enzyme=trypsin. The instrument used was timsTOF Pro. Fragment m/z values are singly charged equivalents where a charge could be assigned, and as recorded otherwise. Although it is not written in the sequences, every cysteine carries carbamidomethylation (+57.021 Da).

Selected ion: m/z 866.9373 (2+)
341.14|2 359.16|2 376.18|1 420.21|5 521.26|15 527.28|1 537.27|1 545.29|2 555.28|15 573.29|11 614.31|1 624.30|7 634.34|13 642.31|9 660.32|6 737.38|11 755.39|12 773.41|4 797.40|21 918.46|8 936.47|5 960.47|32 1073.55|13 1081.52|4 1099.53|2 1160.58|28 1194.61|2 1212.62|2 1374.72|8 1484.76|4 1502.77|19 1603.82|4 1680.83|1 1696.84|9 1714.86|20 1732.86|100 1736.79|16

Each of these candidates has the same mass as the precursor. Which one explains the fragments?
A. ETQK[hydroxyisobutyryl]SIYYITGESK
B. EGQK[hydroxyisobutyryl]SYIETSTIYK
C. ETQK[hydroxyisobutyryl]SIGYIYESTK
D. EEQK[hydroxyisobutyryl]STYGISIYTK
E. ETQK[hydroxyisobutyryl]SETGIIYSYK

Candidate A. Matched b and y ions stand at 17 for A, 1 for B, 10 for C, 1 for D and 8 for E.

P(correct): 0.90
Peak assignments: {"y4": 420.21, "y5": 521.26, "y6": 634.34, "y7": 797.40, "y8": 960.47, "y9": 1073.55, "y10": 1160.58, "y11": 1374.72, "y12": 1502.77, "y13": 1603.82, "b3": 359.16, "b4": 573.29, "b5": 660.32, "b6": 773.41, "b7": 936.47, "b8": 1099.53, "b9": 1212.62, "y12-H2O": 1484.76, "b3-H2O": 341.14, "b4-H2O": 555.28, "b5-H2O": 642.31, "b6-H2O": 755.39, "b7-H2O": 918.46, "b8-H2O": 1081.52, "b9-H2O": 1194.61, "a4": 545.29, "precursor": 1732.86}